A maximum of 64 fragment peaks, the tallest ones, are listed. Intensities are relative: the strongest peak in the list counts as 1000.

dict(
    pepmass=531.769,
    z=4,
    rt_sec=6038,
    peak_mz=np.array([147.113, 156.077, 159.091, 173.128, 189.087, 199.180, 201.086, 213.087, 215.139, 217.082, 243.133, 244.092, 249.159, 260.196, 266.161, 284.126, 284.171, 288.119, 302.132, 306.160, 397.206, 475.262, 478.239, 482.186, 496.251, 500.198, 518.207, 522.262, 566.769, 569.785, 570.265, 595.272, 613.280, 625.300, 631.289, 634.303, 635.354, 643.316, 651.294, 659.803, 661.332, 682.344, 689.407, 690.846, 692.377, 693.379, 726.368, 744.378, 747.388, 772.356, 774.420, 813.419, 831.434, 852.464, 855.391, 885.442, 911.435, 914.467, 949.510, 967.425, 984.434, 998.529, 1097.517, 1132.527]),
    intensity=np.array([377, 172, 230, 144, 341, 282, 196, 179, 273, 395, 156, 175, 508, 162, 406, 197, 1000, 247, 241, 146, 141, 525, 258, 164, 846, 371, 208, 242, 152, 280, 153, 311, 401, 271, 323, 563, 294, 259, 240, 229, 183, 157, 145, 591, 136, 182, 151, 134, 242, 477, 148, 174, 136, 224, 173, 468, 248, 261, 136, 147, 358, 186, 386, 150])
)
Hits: {"SEAETLLIENLGSRDPDHK": "firm"}
PTMs: none
Molecular formula: C89H146N26O34
Theoretical neutral mass: 2123.0495 Da
Bond coverage: 11 of 18
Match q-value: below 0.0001
Observed mass: 2123.047 Da
Stretches of unproven order: S1-E2, E4-T5, N10-L11, G12-D15, P16-D17
Fragment matches:
284.171 → y2
496.251 → y4
690.846 → y12 2+
634.303 → y11 2+
266.161 → y2-H2O
613.280 → b6-H2O
217.082 → b2
147.113 → y1
500.198 → b5-H2O
189.087 → a2
631.289 → b6
569.785 → y10 2+
215.139 → int TL
625.300 → y11-H2O 2+
478.239 → y4-H2O
911.435 → y8
288.119 → b3
747.388 → y13 2+
302.132 → int AET
518.207 → b5
284.126 → int AET-H2O
201.086 → int EA
213.087 → int DP
244.092 → int EN
243.133 → int IE
726.368 → b7-H2O
744.378 → b7

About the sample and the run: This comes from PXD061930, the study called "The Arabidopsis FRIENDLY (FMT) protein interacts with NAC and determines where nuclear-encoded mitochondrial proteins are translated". Sample from Arabidopsis thaliana. Conditions of this sample: material: seedlings; time: 8 days growth, 6 h biotin labelling; medium: liquid medium; extract: streptavidin-purified biotinylated proteins, on-bead trypsin digest. Proteolytic enzyme: trypsin. MS/MS acquired on Q Exactive Plus.